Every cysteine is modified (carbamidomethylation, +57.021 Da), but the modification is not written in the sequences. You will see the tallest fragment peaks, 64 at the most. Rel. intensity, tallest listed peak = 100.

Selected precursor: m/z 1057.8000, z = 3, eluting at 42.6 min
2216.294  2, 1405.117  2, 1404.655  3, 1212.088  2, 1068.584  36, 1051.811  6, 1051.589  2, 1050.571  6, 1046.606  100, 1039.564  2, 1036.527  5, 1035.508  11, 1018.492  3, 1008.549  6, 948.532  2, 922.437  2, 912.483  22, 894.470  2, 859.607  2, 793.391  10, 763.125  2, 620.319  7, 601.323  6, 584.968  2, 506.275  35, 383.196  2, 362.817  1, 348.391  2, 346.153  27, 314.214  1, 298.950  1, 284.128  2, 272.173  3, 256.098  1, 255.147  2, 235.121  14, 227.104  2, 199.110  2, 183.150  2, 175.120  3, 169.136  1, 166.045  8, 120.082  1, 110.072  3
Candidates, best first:
1) HPEGVNDQMEERPICTQDLEATDSFPR: strong
Observed mass: 3170.378 Da
Annotation: imm(H) at 110.072 | imm(F) at 120.082 | y1 at 175.120 | b2 at 235.121 | y2-NH3 at 255.147 | y2 at 272.173 | int(PEG) at 284.128 | b3-H2O at 346.153 | int(PEGV) at 383.196 | y4 at 506.275 | y7 at 793.391 | y8 at 922.437 | y9-NH3 at 1018.492 | y9 at 1035.508 | prec-H2O 3+ at 1051.811 | y24 2+ at 1404.655

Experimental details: The sample under study is from Homo sapiens. Cleaved with trypsin. Fragmentation type: HCD.